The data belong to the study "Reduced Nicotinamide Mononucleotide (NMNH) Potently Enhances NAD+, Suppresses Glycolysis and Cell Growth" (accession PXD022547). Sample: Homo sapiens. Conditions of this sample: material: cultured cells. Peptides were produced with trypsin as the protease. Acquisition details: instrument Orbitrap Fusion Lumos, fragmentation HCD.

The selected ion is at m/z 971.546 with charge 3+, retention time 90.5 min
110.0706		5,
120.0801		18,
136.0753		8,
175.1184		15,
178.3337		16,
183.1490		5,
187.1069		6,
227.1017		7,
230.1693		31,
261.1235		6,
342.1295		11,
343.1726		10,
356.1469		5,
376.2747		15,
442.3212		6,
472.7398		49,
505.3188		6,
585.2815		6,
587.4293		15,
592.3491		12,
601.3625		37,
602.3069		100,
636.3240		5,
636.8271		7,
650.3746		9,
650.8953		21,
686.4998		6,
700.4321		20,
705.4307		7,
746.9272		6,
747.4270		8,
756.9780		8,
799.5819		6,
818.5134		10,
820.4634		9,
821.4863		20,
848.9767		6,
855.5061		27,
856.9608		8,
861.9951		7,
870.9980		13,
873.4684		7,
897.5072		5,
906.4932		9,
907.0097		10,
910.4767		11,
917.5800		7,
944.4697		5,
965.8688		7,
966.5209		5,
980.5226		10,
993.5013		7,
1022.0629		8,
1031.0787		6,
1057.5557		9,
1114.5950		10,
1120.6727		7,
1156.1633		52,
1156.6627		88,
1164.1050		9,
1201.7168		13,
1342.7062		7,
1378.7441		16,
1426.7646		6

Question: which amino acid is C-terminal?
Arginine (R)

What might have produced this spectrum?
1. (tmt)-K(tmt)VIEASDVVLEVLDARDPLGC(cam)R	99%

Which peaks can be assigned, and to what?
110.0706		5 [?],
120.0801		18 [?],
136.0753		8 [?],
175.1184		15 [y1],
178.3337		16 [?],
183.1490		5 [?],
187.1069		6 [?],
227.1017		7 [?],
230.1693		31 [cleaved tag],
261.1235		6 [?],
342.1295		11 [?],
343.1726		10 [int(DAR)],
356.1469		5 [?],
376.2747		15 [?],
442.3212		6 [?],
472.7398		49 [y8 2+],
505.3188		6 [?],
585.2815		6 [y5-NH3],
587.4293		15 [b1],
592.3491		12 [b7-H2O 2+],
601.3625		37 [b7 2+],
602.3069		100 [y5],
636.3240		5 [y11 2+],
636.8271		7 [y11 2+ isotope],
650.3746		9 [?],
650.8953		21 [b8 2+],
686.4998		6 [b2],
700.4321		20 [b9 2+],
705.4307		7 [?],
746.9272		6 [?],
747.4270		8 [?],
756.9780		8 [b10 2+],
799.5819		6 [b3],
818.5134		10 [?],
820.4634		9 [?],
821.4863		20 [b11 2+],
848.9767		6 [?],
855.5061		27 [?],
856.9608		8 [?],
861.9951		7 [?],
870.9980		13 [?],
873.4684		7 [?],
897.5072		5 [?],
906.4932		9 [?],
907.0097		10 [?],
910.4767		11 [?],
917.5800		7 [?],
944.4697		5 [y8],
965.8688		7 [precursor-NH3 3+],
966.5209		5 [?],
980.5226		10 [?],
993.5013		7 [?],
1022.0629		8 [?],
1031.0787		6 [?],
1057.5557		9 [?],
1114.5950		10 [?],
1120.6727		7 [?],
1156.1633		52 [b17 2+],
1156.6627		88 [b17 2+ isotope],
1164.1050		9 [?],
1201.7168		13 [b7],
1342.7062		7 [?],
1378.7441		16 [?],
1426.7646		6 [?]

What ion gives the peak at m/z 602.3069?
The identity of the m/z 602.3069 peak is y5: the last 5 residues (PLGCR), charge 1+.

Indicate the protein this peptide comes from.
Guanine nucleotide-binding protein-like 3 (GNL3, Q9BVP2), residues 136 to 157.

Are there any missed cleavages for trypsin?
Missed cleavages: 2; C-terminal to K1 and R16.